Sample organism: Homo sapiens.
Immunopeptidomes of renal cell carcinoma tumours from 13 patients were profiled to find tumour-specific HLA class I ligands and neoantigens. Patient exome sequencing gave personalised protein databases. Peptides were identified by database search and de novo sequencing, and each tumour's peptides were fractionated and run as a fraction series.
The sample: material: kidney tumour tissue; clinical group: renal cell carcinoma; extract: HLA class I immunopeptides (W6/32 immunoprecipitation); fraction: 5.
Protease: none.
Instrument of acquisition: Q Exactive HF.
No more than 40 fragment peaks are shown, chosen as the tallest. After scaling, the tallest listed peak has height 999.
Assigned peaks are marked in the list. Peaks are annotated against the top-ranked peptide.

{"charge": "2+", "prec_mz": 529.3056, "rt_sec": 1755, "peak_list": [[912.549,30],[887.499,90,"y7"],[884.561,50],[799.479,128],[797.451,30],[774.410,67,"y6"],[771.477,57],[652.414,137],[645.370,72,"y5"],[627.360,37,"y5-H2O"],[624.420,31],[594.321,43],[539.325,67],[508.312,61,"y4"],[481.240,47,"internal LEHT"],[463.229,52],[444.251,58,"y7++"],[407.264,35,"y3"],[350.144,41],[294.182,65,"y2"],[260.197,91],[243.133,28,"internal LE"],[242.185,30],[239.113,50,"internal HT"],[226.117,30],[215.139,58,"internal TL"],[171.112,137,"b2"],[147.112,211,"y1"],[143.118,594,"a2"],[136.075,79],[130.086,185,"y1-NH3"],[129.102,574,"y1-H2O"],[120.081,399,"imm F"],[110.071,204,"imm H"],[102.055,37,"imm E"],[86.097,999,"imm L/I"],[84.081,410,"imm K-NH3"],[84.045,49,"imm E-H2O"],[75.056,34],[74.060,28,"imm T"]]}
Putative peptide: GILEHTLFK (0.99)
Precursor mass error: -0.1 ppm
Protein match: Pre-mRNA-processing-splicing factor 8 (PRPF8, Q6P2Q9)
Protein positions: 1483-1491
Precursor neutral mass: 1056.597 Da